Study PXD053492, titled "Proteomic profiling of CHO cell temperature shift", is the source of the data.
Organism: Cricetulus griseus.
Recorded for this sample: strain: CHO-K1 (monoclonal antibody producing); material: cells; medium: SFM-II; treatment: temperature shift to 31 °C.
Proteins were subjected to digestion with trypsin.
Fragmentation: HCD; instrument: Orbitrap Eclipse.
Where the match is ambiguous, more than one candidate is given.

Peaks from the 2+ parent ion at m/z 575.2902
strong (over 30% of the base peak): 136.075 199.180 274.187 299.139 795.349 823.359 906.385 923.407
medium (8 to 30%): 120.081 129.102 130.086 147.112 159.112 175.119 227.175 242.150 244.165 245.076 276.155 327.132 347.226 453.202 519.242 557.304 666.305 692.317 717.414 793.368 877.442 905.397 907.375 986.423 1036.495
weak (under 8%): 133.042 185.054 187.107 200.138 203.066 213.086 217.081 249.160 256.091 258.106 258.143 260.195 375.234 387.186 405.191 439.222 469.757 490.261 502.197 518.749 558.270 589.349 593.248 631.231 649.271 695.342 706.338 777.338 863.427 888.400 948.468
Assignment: LLQEFNEEK - 0.99
Mods: none
Calculated mass: 1148.5714 Da
Explained intensity: 41%
Bond coverage: 7 of 8
Taxon: Cricetulus griseus
Precursor neutral mass: 1148.566 Da
Order taken from the database: N6-E7
What each peak is:
| m/z | ion |
|---|---|
| 147.112 | y1+ |
| 276.155 | y2+ |
| 519.242 | y4+ |
| 666.305 | y5+ |
| 795.349 | y6+ |
| 923.407 | y7+ |
| 1036.495 | y8+ |
| 518.749 | y8++ |
| 227.175 | b2+ |
| 129.102 | y1-H2O+ |
| 130.086 | y1-NH3+ |
| 258.143 | y2-H2O+ |
| 387.186 | y3-H2O+ |
| 777.338 | y6-H2O+ |
| 905.397 | y7-H2O+ |
| 906.385 | y7-NH3+ |
| 453.202 | y7-H2O++ |
| 199.180 | a2+ |
| 120.081 | imm(F) |